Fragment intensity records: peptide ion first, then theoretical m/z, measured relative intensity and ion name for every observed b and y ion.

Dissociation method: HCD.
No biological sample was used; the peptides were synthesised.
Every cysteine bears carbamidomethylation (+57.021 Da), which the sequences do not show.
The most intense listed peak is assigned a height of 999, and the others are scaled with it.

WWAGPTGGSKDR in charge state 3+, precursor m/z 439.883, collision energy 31
mz=175.119, i=333, label=y1;
mz=209.624, i=7, label=y3++;
mz=253.140, i=29, label=y4++;
mz=281.651, i=56, label=y5++;
mz=290.146, i=81, label=y2;
mz=310.162, i=140, label=y6++;
mz=360.685, i=114, label=y7++;
mz=373.166, i=85, label=b2;
mz=409.212, i=890, label=y8++;
mz=418.241, i=73, label=y3;
mz=437.723, i=999, label=y9++;
mz=444.203, i=17, label=b3;
mz=473.241, i=617, label=y10++;
mz=505.273, i=104, label=y4;
mz=562.294, i=257, label=y5;
mz=566.281, i=135, label=y11++;
mz=619.316, i=861, label=y6;
mz=720.363, i=463, label=y7;
mz=817.416, i=139, label=y8;
mz=874.438, i=230, label=y9;
mz=945.475, i=74, label=y10

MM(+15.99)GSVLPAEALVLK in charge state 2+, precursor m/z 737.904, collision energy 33
mz=147.113, i=77, label=y1;
mz=260.197, i=113, label=y2;
mz=279.083, i=442, label=b2;
mz=336.105, i=145, label=b3;
mz=359.265, i=91, label=y3;
mz=420.763, i=54, label=y8++;
mz=423.137, i=128, label=b4;
mz=472.349, i=70, label=y4;
mz=477.305, i=11, label=y9++;
mz=522.205, i=75, label=b5;
mz=543.386, i=103, label=y5;
mz=635.289, i=50, label=b6;
mz=672.429, i=42, label=y6;
mz=743.466, i=34, label=y7;
mz=803.379, i=7, label=b8;
mz=840.519, i=999, label=y8;
mz=932.422, i=7, label=b9;
mz=953.603, i=369, label=y9;
mz=1003.459, i=24, label=b10;
mz=1052.671, i=135, label=y10;
mz=1116.543, i=9, label=b11;
mz=1139.703, i=59, label=y11;
mz=1196.725, i=363, label=y12;
mz=1343.760, i=12, label=y13

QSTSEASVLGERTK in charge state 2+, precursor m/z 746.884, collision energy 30
mz=147.113, i=138, label=y1;
mz=216.098, i=399, label=b2;
mz=317.146, i=139, label=b3;
mz=404.262, i=255, label=y3;
mz=480.777, i=72, label=y9++;
mz=533.220, i=101, label=b5;
mz=533.304, i=112, label=y4;
mz=588.815, i=99, label=y11++;
mz=590.326, i=999, label=y5;
mz=639.338, i=214, label=y12++;
mz=673.831, i=132, label=b13++;
mz=682.854, i=205, label=y13++;
mz=703.410, i=930, label=y6;
mz=802.478, i=369, label=y7;
mz=889.510, i=977, label=y8;
mz=960.547, i=994, label=y9;
mz=1089.590, i=208, label=y10;
mz=1176.622, i=367, label=y11;
mz=1277.670, i=465, label=y12;
mz=1346.655, i=79, label=b13;
mz=1364.702, i=139, label=y13

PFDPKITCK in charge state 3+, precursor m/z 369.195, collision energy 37
mz=147.113, i=335, label=y1;
mz=245.128, i=283, label=b2;
mz=307.143, i=999, label=y2;
mz=325.189, i=49, label=y5++;
mz=360.155, i=744, label=b3;
mz=373.715, i=80, label=y6++;
mz=408.191, i=846, label=y3;
mz=431.229, i=35, label=y7++;
mz=521.275, i=439, label=y4;
mz=649.370, i=242, label=y5

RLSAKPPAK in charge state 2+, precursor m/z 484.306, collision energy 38
mz=147.113, i=999, label=y1;
mz=218.150, i=175, label=y2;
mz=315.203, i=282, label=y3;
mz=327.208, i=691, label=b6++;
mz=411.253, i=242, label=b8++;
mz=412.255, i=347, label=y4;
mz=556.357, i=594, label=b5;
mz=653.409, i=130, label=b6

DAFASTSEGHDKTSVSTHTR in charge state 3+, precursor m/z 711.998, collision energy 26
mz=175.119, i=9, label=y1;
mz=187.071, i=150, label=b2;
mz=207.116, i=6, label=y3++;
mz=276.167, i=6, label=y2;
mz=334.140, i=377, label=b3;
mz=405.177, i=174, label=b4;
mz=444.730, i=11, label=y8++;
mz=492.209, i=52, label=b5;
mz=508.778, i=31, label=y9++;
mz=514.273, i=10, label=y4;
mz=566.291, i=32, label=y10++;
mz=593.257, i=8, label=b6;
mz=601.305, i=197, label=y5;
mz=623.770, i=7, label=b12++;
mz=634.821, i=30, label=y11++;
mz=663.331, i=107, label=y12++;
mz=717.810, i=38, label=b14++;
mz=727.853, i=77, label=y13++;
mz=767.344, i=22, label=b15++;
mz=771.369, i=230, label=y14++;
mz=787.406, i=50, label=y7;
mz=821.893, i=367, label=y15++;
mz=865.409, i=999, label=y16++;
mz=888.453, i=50, label=y8;
mz=900.927, i=950, label=y17++;
mz=929.914, i=8, label=b18++;
mz=974.461, i=284, label=y18++

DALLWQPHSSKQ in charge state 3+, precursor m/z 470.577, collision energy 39
mz=147.076, i=442, label=y1;
mz=187.071, i=596, label=b2;
mz=275.171, i=153, label=y2;
mz=293.651, i=69, label=y5++;
mz=342.177, i=87, label=y6++;
mz=362.203, i=88, label=y3;
mz=449.235, i=280, label=y4;
mz=555.788, i=43, label=y9++;
mz=568.280, i=64, label=b10++;
mz=586.294, i=321, label=y5;
mz=683.347, i=999, label=y6;
mz=811.406, i=39, label=y7;
mz=997.485, i=57, label=y8

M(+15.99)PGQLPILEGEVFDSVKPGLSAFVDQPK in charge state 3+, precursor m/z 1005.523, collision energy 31
mz=147.113, i=156, label=y1;
mz=244.166, i=508, label=y2;
mz=245.095, i=243, label=b2;
mz=302.117, i=92, label=b3;
mz=372.224, i=190, label=y3;
mz=430.175, i=431, label=b4;
mz=487.251, i=81, label=y4;
mz=543.260, i=643, label=b5;
mz=586.320, i=84, label=y5;
mz=640.312, i=101, label=b6;
mz=643.859, i=129, label=y12++;
mz=753.396, i=126, label=b7;
mz=804.425, i=127, label=y7;
mz=866.480, i=123, label=b8;
mz=891.457, i=101, label=y8;
mz=917.491, i=113, label=y17++;
mz=1006.014, i=899, label=b19++;
mz=1075.044, i=99, label=y20++;
mz=1131.586, i=179, label=y21++;
mz=1158.615, i=999, label=y11;
mz=1181.587, i=117, label=b11;
mz=1236.655, i=640, label=y23++;
mz=1280.656, i=107, label=b12;
mz=1286.710, i=172, label=y12;
mz=1293.197, i=134, label=y24++;
mz=1434.728, i=117, label=b27++

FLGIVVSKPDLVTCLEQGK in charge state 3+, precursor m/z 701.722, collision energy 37
mz=147.113, i=313, label=y1;
mz=204.134, i=293, label=y2;
mz=261.160, i=978, label=b2;
mz=318.181, i=999, label=b3;
mz=332.193, i=318, label=y3;
mz=431.265, i=99, label=b4;
mz=461.235, i=266, label=y4;
mz=574.320, i=222, label=y5;
mz=630.319, i=88, label=y11++;
mz=694.366, i=150, label=y12++;
mz=734.350, i=245, label=y6;
mz=787.416, i=82, label=y14++;
mz=835.398, i=554, label=y7;
mz=836.951, i=63, label=y15++;
mz=934.466, i=251, label=y8;
mz=1047.550, i=183, label=y9;
mz=1259.630, i=941, label=y11;
mz=1387.725, i=94, label=y12;
mz=1474.757, i=175, label=y13

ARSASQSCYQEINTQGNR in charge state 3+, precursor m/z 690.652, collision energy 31
mz=301.156, i=179, label=b6++;
mz=346.183, i=304, label=y3;
mz=473.247, i=150, label=b5;
mz=575.290, i=302, label=y5;
mz=601.305, i=311, label=b6;
mz=634.770, i=185, label=b11++;
mz=688.337, i=306, label=b7;
mz=689.333, i=999, label=y6;
mz=802.417, i=468, label=y7;
mz=848.368, i=515, label=b8;
mz=931.459, i=556, label=y8;
mz=1011.431, i=469, label=b9;
mz=1059.518, i=245, label=y9;
mz=1268.532, i=277, label=b11

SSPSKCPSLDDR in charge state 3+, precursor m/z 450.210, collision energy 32
mz=175.071, i=309, label=b2;
mz=175.119, i=264, label=y1;
mz=259.632, i=18, label=y4++;
mz=290.146, i=543, label=y2;
mz=351.674, i=127, label=y6++;
mz=405.173, i=265, label=y3;
mz=431.690, i=116, label=y7++;
mz=495.737, i=141, label=y8++;
mz=518.257, i=234, label=y4;
mz=530.242, i=61, label=b10++;
mz=539.253, i=297, label=y9++;
mz=587.780, i=323, label=y10++;
mz=605.289, i=207, label=y5;
mz=702.342, i=999, label=y6;
mz=862.372, i=507, label=y7;
mz=990.467, i=72, label=y8;
mz=1077.499, i=71, label=y9